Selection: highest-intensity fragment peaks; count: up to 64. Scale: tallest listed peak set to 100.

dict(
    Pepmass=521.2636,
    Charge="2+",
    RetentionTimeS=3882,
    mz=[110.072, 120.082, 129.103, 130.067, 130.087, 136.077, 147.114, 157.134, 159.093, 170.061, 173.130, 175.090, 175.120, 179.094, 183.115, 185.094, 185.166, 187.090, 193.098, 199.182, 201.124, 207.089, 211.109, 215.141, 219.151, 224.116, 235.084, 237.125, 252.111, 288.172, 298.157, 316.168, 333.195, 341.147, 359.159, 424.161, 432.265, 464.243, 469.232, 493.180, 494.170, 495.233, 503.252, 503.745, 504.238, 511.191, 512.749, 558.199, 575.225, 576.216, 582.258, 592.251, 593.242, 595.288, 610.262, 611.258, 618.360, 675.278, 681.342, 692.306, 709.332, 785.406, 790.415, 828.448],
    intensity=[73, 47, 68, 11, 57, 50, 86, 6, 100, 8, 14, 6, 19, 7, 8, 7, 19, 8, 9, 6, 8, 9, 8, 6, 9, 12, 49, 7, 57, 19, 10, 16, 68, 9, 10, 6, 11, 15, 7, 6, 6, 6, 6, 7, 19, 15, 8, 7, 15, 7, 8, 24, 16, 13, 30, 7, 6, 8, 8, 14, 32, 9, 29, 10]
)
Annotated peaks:
y1 +K: 147.114
y2 +W: 333.195
y3 +V: 432.265
y5 +SV: 618.360
y7 +GD: 790.415
y8^2 +H: 464.243
b2 +NH: 252.111
b4 +GD: 424.161
b5 +S: 511.191
b6 +V: 610.262
b7 +V: 709.332
y1-H2O: 129.103
y1-NH3: 130.087
y2-NH3: 316.168
b2-NH3: 235.084
b5-H2O: 493.180
b5-NH3: 494.170
b6-H2O: 592.251
b7-NH3: 692.306
a2: 224.116
prec-NH3^2: 512.749
internal GDSV: 359.159
immonium H: 110.072
immonium W: 159.093
Leading candidate: NHGDSVVWK
How sure: 99%
Mods: none | Molecular formula: C46H68N14O14 | Share of listed intensity explained: 63% | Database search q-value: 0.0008 | Source protein: Egg-specific protein (693022, Q17219) | Protein positions: 124-132

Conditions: Species of origin: Bombyx mori. Experimental condition: material: whole animal; time: egg, freshly laid (white); stage: egg. The enzyme used for digestion was trypsin. Data were collected with HCD fragmentation on Orbitrap Exploris 480.